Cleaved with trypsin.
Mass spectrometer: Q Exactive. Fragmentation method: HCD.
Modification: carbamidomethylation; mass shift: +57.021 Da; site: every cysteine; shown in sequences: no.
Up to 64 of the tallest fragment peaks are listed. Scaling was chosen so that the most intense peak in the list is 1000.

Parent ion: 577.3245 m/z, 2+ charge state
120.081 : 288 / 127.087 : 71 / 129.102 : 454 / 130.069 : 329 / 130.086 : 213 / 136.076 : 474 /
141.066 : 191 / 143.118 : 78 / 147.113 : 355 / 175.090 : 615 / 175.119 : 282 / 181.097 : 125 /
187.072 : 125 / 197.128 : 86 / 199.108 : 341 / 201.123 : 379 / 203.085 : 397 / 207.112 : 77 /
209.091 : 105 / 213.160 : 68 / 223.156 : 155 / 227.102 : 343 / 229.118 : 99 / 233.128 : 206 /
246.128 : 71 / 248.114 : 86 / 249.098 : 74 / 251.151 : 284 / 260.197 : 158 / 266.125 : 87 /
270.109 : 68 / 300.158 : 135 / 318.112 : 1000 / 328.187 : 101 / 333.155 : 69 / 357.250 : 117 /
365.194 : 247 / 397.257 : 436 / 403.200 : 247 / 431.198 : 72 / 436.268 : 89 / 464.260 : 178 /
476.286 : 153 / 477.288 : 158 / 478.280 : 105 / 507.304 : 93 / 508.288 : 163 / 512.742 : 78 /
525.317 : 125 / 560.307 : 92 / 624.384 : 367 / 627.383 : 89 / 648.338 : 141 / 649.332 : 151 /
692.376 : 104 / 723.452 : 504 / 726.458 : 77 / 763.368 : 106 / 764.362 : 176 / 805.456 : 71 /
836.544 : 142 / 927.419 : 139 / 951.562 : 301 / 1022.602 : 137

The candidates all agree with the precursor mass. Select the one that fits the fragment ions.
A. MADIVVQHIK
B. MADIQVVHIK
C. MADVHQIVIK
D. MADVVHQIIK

Answer: A
Count of matched b and y ions: 13 for A, 11 for B, 8 for C and 8 for D.

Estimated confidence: confident, 99%
Peak identities: y1 (147.11), y2 (260.20), y3 (397.26), y4 (525.32), y5 (624.38), y6 (723.45), y7 (836.54), y8 (951.56), y8(2+) (476.29), y9 (1022.60), b2 (203.09), b3 (318.11), b4 (431.20), y1-H2O (129.10), y1-NH3 (130.09), y4-H2O (507.30), y4-NH3 (508.29), a2 (175.09), a4 (403.20), internal ADI (300.16), internal DIV (328.19), internal VQH (365.19), internal VVQH (464.26), internal VQHI (478.28)